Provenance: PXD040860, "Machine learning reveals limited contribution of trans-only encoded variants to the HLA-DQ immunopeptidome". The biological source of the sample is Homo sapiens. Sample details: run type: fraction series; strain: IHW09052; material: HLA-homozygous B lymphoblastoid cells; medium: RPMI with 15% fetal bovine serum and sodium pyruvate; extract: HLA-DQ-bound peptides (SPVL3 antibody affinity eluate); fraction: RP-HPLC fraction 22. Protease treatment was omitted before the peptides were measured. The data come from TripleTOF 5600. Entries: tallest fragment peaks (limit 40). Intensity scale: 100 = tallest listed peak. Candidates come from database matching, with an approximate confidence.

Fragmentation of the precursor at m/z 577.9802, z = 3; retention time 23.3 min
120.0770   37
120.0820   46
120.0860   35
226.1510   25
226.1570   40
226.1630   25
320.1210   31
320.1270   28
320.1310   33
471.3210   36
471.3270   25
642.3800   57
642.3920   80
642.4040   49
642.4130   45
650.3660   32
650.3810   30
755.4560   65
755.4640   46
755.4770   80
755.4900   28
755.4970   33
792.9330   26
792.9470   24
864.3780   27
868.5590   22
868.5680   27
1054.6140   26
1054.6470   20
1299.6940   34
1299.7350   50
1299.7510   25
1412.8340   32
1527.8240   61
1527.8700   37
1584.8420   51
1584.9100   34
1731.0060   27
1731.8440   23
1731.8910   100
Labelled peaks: 471.3270 y4 | 642.3920 y6 +GN | 755.4770 y7 +L | 868.5590 y8 +I | 1054.6140 y10 +DA | 1299.7350 y13 +SSA | 650.3660 y13 2+ | 1412.8340 y14 +L | 1527.8240 y15 +D | 1584.8420 y16 +G | 792.9330 y16 2+ | 320.1270 b3 +FGD | 864.3780 b9 | 120.0820 immonium F
Call: FGDLSSADAILGNPKVK (very strong)
Mods: none
Precursor mass error: -0.9 ppm
Backbone bonds with an ion: 9 of 16
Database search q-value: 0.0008
Measured neutral mass: 1730.919 Da